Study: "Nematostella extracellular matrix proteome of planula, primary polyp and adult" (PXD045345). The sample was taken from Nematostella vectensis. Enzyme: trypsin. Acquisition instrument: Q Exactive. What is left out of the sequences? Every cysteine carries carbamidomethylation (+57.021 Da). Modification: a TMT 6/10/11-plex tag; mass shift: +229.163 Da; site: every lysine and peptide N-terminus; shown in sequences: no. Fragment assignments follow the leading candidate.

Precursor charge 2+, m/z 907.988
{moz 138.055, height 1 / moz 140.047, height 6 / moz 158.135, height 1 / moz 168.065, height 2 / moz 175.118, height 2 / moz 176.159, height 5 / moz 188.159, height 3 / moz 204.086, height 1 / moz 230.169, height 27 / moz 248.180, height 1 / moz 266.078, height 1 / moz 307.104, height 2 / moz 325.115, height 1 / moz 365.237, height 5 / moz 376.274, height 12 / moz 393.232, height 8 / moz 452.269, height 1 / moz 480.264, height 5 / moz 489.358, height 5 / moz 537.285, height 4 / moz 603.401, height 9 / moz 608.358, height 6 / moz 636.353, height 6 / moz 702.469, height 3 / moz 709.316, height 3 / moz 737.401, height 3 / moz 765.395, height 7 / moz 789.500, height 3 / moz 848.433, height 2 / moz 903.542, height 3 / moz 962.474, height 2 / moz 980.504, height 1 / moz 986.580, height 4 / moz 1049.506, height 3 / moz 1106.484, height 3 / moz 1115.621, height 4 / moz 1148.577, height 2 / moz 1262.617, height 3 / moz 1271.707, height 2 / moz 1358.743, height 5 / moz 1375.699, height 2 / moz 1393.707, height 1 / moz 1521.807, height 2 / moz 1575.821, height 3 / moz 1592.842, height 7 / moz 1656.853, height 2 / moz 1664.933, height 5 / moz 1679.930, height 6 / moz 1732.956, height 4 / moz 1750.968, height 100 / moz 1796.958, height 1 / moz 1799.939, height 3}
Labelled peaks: 376.274 [y1 +K]; 489.358 [y2 +L]; 603.401 [y3 +N]; 702.469 [y4 +V]; 789.500 [y5 +S]; 903.542 [y6 +N]; 393.232 [b1 +Y]; 480.264 [b2 +S]; 537.285 [b3 +G]; 636.353 [b4 +V]; 765.395 [b5 +E]; 986.580 [y7-CH4SO]; 1115.621 [y8-CH4SO]; 1271.707 [y10-CH4SO]; 1358.743 [y11-CH4SO]; 848.433 [b6-CH4SO]; 962.474 [b7-CH4SO]; 1049.506 [b8-CH4SO]; 1148.577 [b9-CH4SO]; 1262.617 [b10-CH4SO]; 1375.699 [b11-CH4SO]; 365.237 [a1]; 608.358 [a4]; 737.401 [a5]; 230.169 [intact tag]
Possible peptides:
1) YSGVEM(+15.99)NSVNLK [0.99]
Mods: oxidation on M6
Molecular formula: C73[13C]8H133N17[15N]2O25S
Matched intensity: 44%
Species: Nematostella vectensis
Measured neutral mass: 1813.961 Da